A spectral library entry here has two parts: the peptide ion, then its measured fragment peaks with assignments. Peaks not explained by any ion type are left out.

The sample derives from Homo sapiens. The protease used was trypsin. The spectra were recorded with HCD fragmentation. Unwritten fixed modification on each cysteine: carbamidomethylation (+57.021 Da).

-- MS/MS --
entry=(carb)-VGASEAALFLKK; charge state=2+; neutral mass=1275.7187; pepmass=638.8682
# mass	I(rel)	assignment
120.080	15	Imm-F
129.102	100	y1-H2O+
130.086	21	y1-NH3+
143.081	26	b1+
147.113	47	y1+
200.103	82	b2+
217.081	8	int(SE)
242.186	19	int(LK)
271.139	24	b3+
275.207	18	y2+
288.118	8	int(ASE)
332.196	8	int(ALF)
359.154	7	int(ASEA)
388.291	16	y3+
403.233	8	int(AALF)
451.278	6	y8-H2O++
469.203	10	b5-H2O+
487.213	8	b5+
503.799	12	y9++
535.359	24	y4+
567.828	12	y11++
648.443	15	y5+
719.479	30	y6+
790.517	45	y7+
919.559	25	y8+
1006.591	65	y9+
1077.627	10	y10+
1116.642	6	y11-H2O+
1134.649	56	y11+
P(correct): 99%

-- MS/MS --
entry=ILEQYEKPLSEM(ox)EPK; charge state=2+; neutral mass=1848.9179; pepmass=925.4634
# mass	I(rel)	assignment
129.102	14	y1-H2O+
147.112	3	y1+
199.180	22	a2+
226.155	6	y2-H2O+
227.175	25	b2+
240.097	4	int(EQ-H2O)
244.165	72	y2+
258.108	15	int(EQ)
293.112	5	int(YE)
355.197	14	y3-H2O+
356.218	20	b3+
371.193	9	int(LEQ)
403.161	12	int(EQY-H2O)
421.171	5	int(EQY)
484.274	20	b4+
520.243	18	y4+
534.254	4	int(LEQY)
537.777	3	y9++
619.343	10	a5+
647.338	17	b5+
649.285	4	y5+
703.294	6	int(PLSEM(ox)E)
736.312	4	y6+
738.851	11	y12-H2O++
747.859	25	y12++
776.383	14	b6+
803.376	5	y13-H2O++
812.378	31	y13++
836.922	6	y14-CH4SO++
868.919	20	y14++
882.457	32	y8-CH4SO+
893.465	100	p-CH4SO++
904.477	17	b7+
916.456	12	p-H2O++
928.444	5	y8-H2O+
946.453	100	y8+
1010.552	17	y9-CH4SO+
1074.551	33	y9+
1114.613	5	b9+
1139.589	11	y10-CH4SO+
1203.592	24	y10+
1366.649	24	y11+
1494.716	4	y12+
1542.769	10	b13-CH4SO+
1606.756	24	b13+
1623.748	14	y13+
P(correct): 99%